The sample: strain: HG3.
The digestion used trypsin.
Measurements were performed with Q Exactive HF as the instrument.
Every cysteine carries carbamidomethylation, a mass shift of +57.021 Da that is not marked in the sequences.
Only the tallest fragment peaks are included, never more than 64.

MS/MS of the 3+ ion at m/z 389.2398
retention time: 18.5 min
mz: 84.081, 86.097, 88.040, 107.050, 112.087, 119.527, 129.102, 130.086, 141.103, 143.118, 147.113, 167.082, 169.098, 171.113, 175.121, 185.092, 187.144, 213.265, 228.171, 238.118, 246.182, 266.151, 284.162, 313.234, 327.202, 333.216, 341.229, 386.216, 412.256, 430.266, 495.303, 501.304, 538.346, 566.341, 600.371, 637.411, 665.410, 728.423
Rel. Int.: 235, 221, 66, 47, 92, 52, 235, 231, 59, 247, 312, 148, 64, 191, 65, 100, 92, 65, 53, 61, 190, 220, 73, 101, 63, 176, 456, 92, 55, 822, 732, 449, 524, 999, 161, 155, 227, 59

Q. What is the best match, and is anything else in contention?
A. RLAPGAVAPSVK (prob. 99%)

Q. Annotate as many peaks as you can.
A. 566.341 is b6; 430.266 is y4; 495.303 is b5; 538.346 is a6; 341.229 is b3; 501.304 is y5; 147.113 is y1; 143.118 is internal AV-CO; 84.081 is imm. K-NH3; 129.102 is y1-H2O; 130.086 is y1-NH3; 665.410 is b7; 86.097 is imm. L/I; 266.151 is internal PSV-H2O; 171.113 is internal AV; 246.182 is y2; 333.216 is y3; 600.371 is y6; 637.411 is a7; 167.082 is internal PS-H2O; 313.234 is a3; 185.092 is internal PS; 112.087 is imm. R-NH3; 284.162 is internal PSV; 169.098 is internal AP; 327.202 is y7-H2O^2; 141.103 is internal AP-CO; 728.423 is y8; 412.256 is y4-H2O; 228.171 is y2-H2O

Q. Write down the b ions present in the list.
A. b3, b5, b6 and b7.

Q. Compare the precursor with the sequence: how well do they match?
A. We calculate m/z 389.2399, so the error is -0.3 ppm.

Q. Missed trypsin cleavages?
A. 1 (after R1).